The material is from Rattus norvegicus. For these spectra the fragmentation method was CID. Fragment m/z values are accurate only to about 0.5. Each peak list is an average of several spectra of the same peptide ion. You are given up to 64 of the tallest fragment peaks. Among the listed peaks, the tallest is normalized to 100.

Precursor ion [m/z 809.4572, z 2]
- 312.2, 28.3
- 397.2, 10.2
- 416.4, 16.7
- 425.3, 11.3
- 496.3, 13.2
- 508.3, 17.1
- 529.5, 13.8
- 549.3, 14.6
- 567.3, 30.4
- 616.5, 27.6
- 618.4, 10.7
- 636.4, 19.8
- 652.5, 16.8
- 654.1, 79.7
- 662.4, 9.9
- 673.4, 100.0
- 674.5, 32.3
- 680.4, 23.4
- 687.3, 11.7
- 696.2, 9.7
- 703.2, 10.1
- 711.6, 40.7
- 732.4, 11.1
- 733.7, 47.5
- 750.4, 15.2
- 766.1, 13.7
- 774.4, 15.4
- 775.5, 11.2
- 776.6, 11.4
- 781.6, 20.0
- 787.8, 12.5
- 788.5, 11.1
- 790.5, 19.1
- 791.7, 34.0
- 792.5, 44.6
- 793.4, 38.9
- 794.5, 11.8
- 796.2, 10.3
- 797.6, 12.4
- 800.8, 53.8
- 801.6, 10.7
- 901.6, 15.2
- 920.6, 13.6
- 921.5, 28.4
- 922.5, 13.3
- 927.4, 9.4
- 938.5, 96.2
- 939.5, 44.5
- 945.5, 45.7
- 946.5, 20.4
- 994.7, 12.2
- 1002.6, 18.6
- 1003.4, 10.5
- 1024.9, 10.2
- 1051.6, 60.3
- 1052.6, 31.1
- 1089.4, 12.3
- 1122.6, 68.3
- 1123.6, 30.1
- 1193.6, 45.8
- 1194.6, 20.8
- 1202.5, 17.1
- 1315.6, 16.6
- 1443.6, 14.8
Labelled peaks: {"416.4": "y(3)", "616.5": "y(5)", "673.4": "y(6)", "938.5": "y(8)", "1051.6": "y(9)", "1122.6": "y(10)", "1193.6": "y(11)", "654.1": "y(12)^2", "711.6": "y(13)^2", "312.2": "b(3)", "425.3": "b(4)", "496.3": "b(5)", "567.3": "b(6)", "680.4": "b(7)", "945.5": "b(9)", "1002.6": "b(10)", "1202.5": "b(12)", "1315.6": "b(13)", "921.5": "y(8)-NH3", "549.3": "b(6)-H2O", "662.4": "b(7)-H2O", "790.5": "b(8)-H2O", "927.4": "b(9)-H2O", "397.2": "a(4)", "800.8": "parent-H2O^2", "674.5": "y(6) isotope", "922.5": "y(8)-NH3 isotope", "939.5": "y(8) isotope", "946.5": "b(9) isotope", "1003.4": "b(10) isotope", "1052.6": "y(9) isotope", "1123.6": "y(10) isotope", "1194.6": "y(11) isotope"}
Best candidate: PVDIAALQHGSLLQR
Estimated confidence: confident, 99%
Modifications: none | Molecular formula: C71H120N22O21 | Theoretical neutral mass: 1616.8998 Da | Cleavages seen: 10 of 14 | Protein: Pyridine nucleotide-disulfide oxidoreductase domain-containing protein 2 (Pyroxd2, Q68FT3) | Stretches of unproven order: P1-V2, Q8-H9, S11-L12, Q14-R15